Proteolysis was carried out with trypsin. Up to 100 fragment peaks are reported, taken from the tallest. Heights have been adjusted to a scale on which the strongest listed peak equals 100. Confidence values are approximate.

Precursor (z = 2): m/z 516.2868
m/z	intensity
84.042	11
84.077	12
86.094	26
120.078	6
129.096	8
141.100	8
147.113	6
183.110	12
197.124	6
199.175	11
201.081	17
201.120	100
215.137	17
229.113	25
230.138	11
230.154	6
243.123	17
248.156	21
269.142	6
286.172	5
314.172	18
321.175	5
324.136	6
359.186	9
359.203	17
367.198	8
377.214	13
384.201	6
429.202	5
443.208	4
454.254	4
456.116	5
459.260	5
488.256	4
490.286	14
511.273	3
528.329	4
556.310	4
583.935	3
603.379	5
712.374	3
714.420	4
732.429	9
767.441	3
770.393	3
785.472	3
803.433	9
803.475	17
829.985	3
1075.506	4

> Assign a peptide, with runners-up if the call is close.
1. DLAEILETK, 0.99

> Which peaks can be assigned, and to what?
84.042 [Imm-E-H2O], 86.094 [Imm-L/I], 147.113 [y1], 201.120 [a2], 229.113 [b2], 230.154 [y2-H2O], 248.156 [y2], 314.172 [LAE internal], 359.186 [y3-H2O], 377.214 [y3], 429.202 [b4], 490.286 [y4], 603.379 [y5], 714.420 [y6-H2O], 732.429 [y6], 803.433 [y7]

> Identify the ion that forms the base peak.
For m/z 201.120, the assignment is a2: the first 2 residues (DL), charge 1+, minus CO.

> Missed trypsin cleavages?
Zero.

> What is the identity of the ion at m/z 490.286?
m/z 490.286 is labelled y4, which refers to the last 4 residues (LETK), charge 1+.